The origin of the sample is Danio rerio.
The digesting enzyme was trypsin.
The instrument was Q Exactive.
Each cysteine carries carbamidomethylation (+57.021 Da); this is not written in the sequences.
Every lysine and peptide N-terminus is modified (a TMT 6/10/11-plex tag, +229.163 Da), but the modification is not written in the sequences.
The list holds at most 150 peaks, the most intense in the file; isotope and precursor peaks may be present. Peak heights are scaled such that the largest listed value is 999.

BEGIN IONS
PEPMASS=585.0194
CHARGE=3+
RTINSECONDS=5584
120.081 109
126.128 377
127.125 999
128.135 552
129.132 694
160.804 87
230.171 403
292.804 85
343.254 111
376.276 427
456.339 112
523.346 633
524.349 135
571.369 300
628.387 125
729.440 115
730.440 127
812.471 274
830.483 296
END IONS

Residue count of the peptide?
Number of residues: 12.

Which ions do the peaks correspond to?
Imm-F = 120.081, tag reporter = 126.128, tag reporter = 127.125, tag reporter = 128.135, tag reporter = 129.132, whole tag = 230.171, b1 = 343.254, y1 = 376.276, b2 = 456.339, y2 = 523.346, y2 isotope = 524.349, b3 = 571.369, b4 = 628.387, b5 = 729.440, b6-H2O = 812.471, b6 = 830.483

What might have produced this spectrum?
LLDGTTLSTVFK
Match confidence: almost certain, 99%